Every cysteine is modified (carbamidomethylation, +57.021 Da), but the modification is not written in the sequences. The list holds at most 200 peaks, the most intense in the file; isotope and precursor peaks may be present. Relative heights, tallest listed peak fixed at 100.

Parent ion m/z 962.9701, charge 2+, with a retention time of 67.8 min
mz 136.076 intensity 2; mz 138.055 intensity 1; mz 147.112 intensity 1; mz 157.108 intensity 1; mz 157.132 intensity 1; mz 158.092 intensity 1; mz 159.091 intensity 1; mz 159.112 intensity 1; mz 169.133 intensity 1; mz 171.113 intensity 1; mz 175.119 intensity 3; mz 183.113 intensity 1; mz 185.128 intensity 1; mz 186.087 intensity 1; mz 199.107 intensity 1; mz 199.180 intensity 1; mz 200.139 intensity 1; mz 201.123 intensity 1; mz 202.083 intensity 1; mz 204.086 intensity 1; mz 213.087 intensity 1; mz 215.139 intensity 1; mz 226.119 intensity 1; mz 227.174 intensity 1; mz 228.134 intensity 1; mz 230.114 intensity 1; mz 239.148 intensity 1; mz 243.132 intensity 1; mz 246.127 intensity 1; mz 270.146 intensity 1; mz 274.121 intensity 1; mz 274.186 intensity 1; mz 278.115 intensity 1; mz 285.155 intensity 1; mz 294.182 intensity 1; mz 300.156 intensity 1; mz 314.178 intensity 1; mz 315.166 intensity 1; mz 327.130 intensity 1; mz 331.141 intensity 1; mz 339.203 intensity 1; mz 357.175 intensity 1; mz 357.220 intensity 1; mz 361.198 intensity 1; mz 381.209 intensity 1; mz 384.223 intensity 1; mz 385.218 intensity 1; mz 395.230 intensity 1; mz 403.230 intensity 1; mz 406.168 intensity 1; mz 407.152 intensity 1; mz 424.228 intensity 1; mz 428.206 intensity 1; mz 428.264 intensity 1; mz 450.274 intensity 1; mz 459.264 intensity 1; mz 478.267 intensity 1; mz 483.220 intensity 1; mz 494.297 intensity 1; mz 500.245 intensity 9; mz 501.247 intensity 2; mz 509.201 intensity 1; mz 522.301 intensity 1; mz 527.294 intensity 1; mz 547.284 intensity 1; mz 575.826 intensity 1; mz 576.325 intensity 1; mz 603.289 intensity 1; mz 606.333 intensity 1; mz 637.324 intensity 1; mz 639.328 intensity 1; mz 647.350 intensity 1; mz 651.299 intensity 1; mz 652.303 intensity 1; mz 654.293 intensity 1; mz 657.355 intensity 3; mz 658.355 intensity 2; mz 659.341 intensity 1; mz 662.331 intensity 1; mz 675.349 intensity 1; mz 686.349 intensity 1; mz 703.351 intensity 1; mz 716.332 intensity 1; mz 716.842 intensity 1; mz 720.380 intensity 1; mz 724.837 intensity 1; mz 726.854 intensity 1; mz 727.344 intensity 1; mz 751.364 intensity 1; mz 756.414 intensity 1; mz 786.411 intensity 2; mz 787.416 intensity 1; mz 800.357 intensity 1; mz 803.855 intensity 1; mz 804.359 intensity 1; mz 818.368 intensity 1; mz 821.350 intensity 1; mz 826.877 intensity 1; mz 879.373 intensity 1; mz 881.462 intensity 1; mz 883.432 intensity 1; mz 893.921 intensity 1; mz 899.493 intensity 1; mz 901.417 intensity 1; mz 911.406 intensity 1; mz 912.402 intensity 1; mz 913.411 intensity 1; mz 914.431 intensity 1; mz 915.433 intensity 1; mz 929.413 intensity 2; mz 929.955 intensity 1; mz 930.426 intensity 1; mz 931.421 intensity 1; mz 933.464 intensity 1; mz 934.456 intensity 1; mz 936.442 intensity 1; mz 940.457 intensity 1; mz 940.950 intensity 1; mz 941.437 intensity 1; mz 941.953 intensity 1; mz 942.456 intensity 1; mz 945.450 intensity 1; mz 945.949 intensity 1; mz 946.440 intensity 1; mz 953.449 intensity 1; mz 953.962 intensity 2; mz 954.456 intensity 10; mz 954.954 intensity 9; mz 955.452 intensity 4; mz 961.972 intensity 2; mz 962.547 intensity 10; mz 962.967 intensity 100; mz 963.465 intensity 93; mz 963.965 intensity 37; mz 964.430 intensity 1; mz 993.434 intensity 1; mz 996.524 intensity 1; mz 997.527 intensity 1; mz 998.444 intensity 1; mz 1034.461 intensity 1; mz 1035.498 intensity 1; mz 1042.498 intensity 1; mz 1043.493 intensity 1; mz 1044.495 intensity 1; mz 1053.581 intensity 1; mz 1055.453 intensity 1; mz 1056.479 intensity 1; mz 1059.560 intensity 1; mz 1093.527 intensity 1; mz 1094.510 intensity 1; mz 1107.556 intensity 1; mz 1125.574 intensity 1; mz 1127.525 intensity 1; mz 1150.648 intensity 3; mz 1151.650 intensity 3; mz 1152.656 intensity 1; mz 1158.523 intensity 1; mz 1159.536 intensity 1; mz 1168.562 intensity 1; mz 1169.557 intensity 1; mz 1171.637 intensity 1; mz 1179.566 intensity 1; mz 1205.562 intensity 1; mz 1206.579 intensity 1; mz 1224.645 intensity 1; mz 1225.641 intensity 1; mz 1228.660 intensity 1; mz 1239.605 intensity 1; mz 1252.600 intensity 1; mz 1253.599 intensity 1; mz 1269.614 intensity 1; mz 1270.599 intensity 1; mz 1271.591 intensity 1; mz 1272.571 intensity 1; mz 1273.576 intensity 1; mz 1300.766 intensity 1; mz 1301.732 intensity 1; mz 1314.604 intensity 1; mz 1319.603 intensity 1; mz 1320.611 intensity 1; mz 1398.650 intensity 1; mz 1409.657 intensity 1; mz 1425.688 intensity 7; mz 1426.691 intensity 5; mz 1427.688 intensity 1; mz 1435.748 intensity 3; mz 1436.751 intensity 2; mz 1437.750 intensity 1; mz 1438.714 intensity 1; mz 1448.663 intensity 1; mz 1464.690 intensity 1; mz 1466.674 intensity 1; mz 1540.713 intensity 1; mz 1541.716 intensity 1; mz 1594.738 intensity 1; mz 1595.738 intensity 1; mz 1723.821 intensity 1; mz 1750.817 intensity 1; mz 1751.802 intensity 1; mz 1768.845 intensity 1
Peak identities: 962.967 parent++, 963.465 parent++ iso1, 963.965 parent++ iso2, 954.456 parent-NH3++, 500.245 b4, 954.954 parent-NH3++ iso1, 1425.688 y11, 1426.691 y11 iso1, 955.452 parent-NH3++ iso2, 175.119 y1, 953.962 parent-H2O++, 136.076 Y immonium, 501.247 b4 iso1, 929.413 b7, 996.524 y8, 385.218 b3, 1427.688 y11 iso2, 1042.498 b8, 1768.845 y14, 997.527 y8 iso1, 483.220 b4-NH3, 1540.713 y12, 1319.603 b10, 357.175 internal-NEI, 1541.716 y12 iso1, 883.432 y7, 1594.738 b12, 1239.605 y10, 157.108 y1-H2O, 1750.817 b14, 1466.674 b11, 1320.611 b10 iso1, 1205.562 b9, 1043.493 b8 iso1, 314.178 y3-NH3, 274.186 y2, 1595.738 b12 iso1, 159.091 W immonium, 826.877 y13-NH3++, 278.115 internal-YN, 1448.663 b11-H2O, 1125.574 y9, 703.351 y6-NH3, 606.333 y5, 720.380 y6, 285.155 internal-QGV, 1044.495 b8 iso2, 158.092 y1-NH3, 800.357 b6, 215.139 internal-EI-CO, 1107.556 y9-H2O, 186.087 internal-QG, 911.406 b7-H2O, 357.220 a3, 901.417 a7, 724.837 b11-H2O++, 459.264 y4, 651.299 b10-H2O++, 603.289 b9++, 243.132 internal-EI, 239.148 b2-NH3
Matches:
1) RVEDWNEIYNFQGVR: 99%
Calculated monoisotopic mass: 1923.9228 Da
Error: +1.5 ppm
Share of listed intensity explained: 79%
Neutral mass: 1923.926 Da

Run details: Sampled organism(s): Nasonia vitripennis. Enzyme used for proteolysis: trypsin. Run on Q Exactive HF.